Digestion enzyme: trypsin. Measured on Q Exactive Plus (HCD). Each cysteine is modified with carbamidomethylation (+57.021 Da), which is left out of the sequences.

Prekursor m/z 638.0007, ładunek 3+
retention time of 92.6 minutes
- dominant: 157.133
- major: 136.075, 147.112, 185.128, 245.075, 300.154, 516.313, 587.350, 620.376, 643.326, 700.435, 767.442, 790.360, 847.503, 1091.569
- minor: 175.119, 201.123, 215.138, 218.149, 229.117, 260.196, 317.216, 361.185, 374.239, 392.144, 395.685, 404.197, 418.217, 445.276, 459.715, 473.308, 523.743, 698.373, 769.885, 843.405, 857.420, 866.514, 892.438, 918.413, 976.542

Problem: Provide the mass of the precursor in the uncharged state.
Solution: 1910.980 Da; that is (m/z − 1.00728) times 3.

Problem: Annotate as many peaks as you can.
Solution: 147.11 = y1 +K, 260.20 = y2 +L, 374.24 = y3 +N, 473.31 = y4 +V, 620.38 = y5 +F, 767.44 = y6 +F, 866.51 = y7 +V, 418.22 = b4, 643.33 = b7 +PGA, 790.36 = b8 +M[Oxidation], 395.69 = b8++, 918.41 = b9 +Q, 459.72 = b9++, 523.74 = b10++ +Q, 769.89 = b14++, 361.19 = int FVN

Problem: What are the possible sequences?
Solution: FGGRPGAM[Oxidation]QQVFFVNLK
Chance of being right: 99%
Another precursor seems to contribute: ALDEFLAAQVAK, 2+, precursor 638.35. Ions: 185.13 = b2, 218.15 = y2, 300.15 = b3, 317.22 = y3, 445.28 = y4, 516.31 = y5, 587.35 = y6, 700.44 = y7, 847.50 = y8, 976.54 = y9, 1091.57 = y10